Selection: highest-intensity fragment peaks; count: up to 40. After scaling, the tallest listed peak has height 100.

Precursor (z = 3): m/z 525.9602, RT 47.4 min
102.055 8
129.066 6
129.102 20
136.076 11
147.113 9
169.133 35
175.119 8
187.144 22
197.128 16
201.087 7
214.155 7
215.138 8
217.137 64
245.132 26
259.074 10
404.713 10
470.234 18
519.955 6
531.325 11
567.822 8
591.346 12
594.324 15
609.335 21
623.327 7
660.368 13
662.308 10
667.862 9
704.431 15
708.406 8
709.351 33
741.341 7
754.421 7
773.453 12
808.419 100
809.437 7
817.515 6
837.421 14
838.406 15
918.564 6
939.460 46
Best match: QIAESETLLNTTKK, 90%
Modified residues: none; Elemental formula: C67H118N18O25; Share of listed intensity explained: 17%; Cleavages seen: 7 of 13; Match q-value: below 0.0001; Neutral mass: 1574.859 Da
Peak annotations: y1-H2O (129.10) | y6 (704.43) | y5 (591.35) | y1 (147.11) | y12++ (667.86) | y10++ (567.82) | immonium E (102.06) | b7-H2O (741.34) | a2 (214.16) | y7 (817.52) | y8 (918.56) | precursor-H2O+++ (519.96)

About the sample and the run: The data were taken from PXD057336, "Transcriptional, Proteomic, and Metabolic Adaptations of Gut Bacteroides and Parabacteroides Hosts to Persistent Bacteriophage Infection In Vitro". The protease used was trypsin. The measurements used Orbitrap Exploris 480 as the mass spectrometer and HCD for fragmentation.